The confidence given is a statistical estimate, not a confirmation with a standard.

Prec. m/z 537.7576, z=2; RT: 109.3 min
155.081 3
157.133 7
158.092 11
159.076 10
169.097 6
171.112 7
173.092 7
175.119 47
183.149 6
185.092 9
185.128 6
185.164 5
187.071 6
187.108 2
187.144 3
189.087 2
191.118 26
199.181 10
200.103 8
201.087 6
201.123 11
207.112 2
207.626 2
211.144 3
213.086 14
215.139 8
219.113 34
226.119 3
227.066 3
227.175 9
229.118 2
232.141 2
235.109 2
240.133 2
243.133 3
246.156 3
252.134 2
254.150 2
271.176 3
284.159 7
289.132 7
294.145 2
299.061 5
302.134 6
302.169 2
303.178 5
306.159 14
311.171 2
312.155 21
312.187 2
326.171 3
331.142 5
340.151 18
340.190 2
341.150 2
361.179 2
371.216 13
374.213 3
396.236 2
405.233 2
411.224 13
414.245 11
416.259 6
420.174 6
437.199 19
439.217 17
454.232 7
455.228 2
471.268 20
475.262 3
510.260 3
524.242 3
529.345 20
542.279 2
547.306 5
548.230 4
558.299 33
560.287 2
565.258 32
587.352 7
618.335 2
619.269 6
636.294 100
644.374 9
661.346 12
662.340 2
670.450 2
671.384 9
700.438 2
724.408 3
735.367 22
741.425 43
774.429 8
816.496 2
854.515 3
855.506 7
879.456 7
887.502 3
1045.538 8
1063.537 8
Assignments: 175.119 [y1 +R]; 306.159 [y2 +M]; 437.199 [y3 +M]; 565.258 [y4 +Q]; 636.294 [y5 +A]; 735.367 [y6 +V]; 227.066 [b2 +(-17.03)-QD]; 340.151 [b3 +I]; 439.217 [b4 +V]; 510.260 [b5 +A]; 158.092 [y1-NH3]; 289.132 [y2-NH3]; 420.174 [y3-NH3]; 548.230 [y4-NH3]; 619.269 [y5-NH3]; 312.155 [a3]; 411.224 [a4]; 331.142 [internal-AQM]
Proposed peptide: (-17.03)-QDIVAQMMR (very strong, 99%)
Modifications: cyclisation to pyroglutamate on the N-terminus | Elemental formula: C44H75N13O14S2 | Monoisotopic mass: 1073.4998 Da | Precursor error: +0.8 ppm | Intensity explained: 39% | Backbone bonds with an ion: 7 of 8 | Protein match: NADH-quinone oxidoreductase subunit J (nuoJ, Q5LPT2) | Taxon: Ruegeria pomeroyi | Observed mass: 1073.501 Da | Stretches of unproven order: Q1-D2
Probably co-isolated: LLETGHLDPSMVIALSGPAAR [z=4] - 227.175 [b2]; 246.156 [y2]; 414.245 [y4]; 471.268 [y5]; 558.299 [y6]; 671.384 [y7]; 855.506 [y9]; 879.456 [b8]; 1063.537 [b10]

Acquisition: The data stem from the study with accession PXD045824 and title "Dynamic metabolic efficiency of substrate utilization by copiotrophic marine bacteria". Species listed for the study: Alteromonas macleodii and Ruegeria pomeroyi DSS-3. Conditions of this sample: strain: DSS-3; material: cells; medium: acetate. The proteins underwent trypsin digestion. Spectra from Orbitrap Fusion.